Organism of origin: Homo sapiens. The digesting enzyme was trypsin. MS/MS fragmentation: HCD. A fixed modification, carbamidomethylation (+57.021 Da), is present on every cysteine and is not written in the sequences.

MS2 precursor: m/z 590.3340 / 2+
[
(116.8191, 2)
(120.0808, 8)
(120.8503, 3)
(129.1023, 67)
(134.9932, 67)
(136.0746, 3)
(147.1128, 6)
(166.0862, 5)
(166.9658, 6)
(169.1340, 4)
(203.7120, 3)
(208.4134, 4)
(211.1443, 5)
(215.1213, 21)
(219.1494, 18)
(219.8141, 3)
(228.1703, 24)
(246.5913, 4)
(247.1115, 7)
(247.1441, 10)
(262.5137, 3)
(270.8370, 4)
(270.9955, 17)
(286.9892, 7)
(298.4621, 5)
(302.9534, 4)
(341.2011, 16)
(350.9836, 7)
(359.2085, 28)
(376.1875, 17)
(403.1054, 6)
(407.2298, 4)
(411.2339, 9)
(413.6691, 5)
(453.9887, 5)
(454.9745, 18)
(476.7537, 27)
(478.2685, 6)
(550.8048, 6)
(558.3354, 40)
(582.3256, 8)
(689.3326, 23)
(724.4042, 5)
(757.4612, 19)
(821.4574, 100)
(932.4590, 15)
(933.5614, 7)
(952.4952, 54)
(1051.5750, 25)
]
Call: KVMPFVAM(ox)IK
Match probability: 99%
Monoisotopic mass: 1178.6556 Da
Error: -1.8 ppm
Explained intensity: 62%
Bonds covered: 7 of 9
Source protein: Leucine--tRNA ligase, cytoplasmic (LARS1, Q9P2J5)
Position in protein: 988-997
Precursor neutral mass: 1178.653 Da
Order not fixed by the main ion series: F5-V6, M8-I9
Fragment matches:
120.08	imm(F)
129.10	y1-H2O+
147.11	y1+
211.14	b2-NH3+
219.15	int(FV-CO)
228.17	b2+
247.14	int(FV)
341.20	b3-H2O+
359.21	b3+
407.23	y3+
411.23	y7++
476.75	y8++
478.27	y4+
558.34	precursor-CH4SO++
724.40	y6+
757.46	y7-CH4SO+
821.46	y7+
952.50	y8+
1051.58	y9+